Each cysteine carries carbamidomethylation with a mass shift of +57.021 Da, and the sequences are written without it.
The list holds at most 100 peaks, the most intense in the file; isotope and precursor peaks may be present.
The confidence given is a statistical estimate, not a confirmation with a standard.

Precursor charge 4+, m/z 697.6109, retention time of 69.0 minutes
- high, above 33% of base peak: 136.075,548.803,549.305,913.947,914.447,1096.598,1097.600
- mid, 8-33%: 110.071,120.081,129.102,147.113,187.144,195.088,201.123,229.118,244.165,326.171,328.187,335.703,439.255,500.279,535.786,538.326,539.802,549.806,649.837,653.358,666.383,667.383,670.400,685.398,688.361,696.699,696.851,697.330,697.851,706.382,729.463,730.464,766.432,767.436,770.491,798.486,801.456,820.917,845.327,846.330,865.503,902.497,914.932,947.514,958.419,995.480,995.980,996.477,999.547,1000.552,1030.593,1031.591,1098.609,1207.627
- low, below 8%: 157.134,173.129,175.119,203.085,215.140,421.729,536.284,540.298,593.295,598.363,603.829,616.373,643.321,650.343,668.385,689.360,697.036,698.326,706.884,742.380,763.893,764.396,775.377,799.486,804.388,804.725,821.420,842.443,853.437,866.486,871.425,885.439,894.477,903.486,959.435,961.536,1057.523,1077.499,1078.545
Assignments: y1 = 175.119, y5 = 670.400, y5^2 = 335.703, y7 = 842.443, y7^2 = 421.729, y9^2 = 535.786, y10^2 = 593.295, y11^2 = 649.837, y12^2 = 706.382, y13^2 = 763.893, y14^2 = 820.917, y15^2 = 885.439, y16^2 = 913.947, y17^2 = 995.480, b6 = 598.363, b7 = 685.398, b8 = 798.486, b9 = 961.536, b7-18 = 667.383, a8 = 770.491, int. DPL = 326.171, imm. Y = 136.075, y9^2 13C = 536.284, y11^2 13C = 650.343, b7-18 13C = 668.385, y12^2 13C = 706.884, y13^2 13C = 764.396, b8 13C = 799.486, y14^2 13C = 821.420, y16^2 13C = 914.447, y17^2 13C = 995.980, y17^2 13C2 = 996.477
Proposed sequence: RTLGLGSLYGENDLLDLDGDPLRER, 99%
Mods: none
Theoretical neutral mass: 2786.4199 Da
Precursor error: -1.9 ppm
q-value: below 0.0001
Order taken from the database: R1-G6, L17-D18, G19-D20, P21-E24
Further peaks fit a co-eluting peptide: GHYTEGAELVDSVLDVVRK [z=3] - y1 = 147.113, b2 = 195.088, y5 = 616.373, y6 = 729.463, b9 = 958.419, y9 = 1030.593

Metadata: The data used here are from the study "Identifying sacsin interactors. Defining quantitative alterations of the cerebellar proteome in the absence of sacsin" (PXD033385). The study's record names Homo sapiens and Mus musculus. Recorded for this sample: strain: C57BL/6; material: cerebellum; genotype: wild type; extract: whole tissue lysate (8 M urea); method: Orbitrap Exploris 480. The enzyme used for digestion was trypsin. Which fragmentation method? HCD.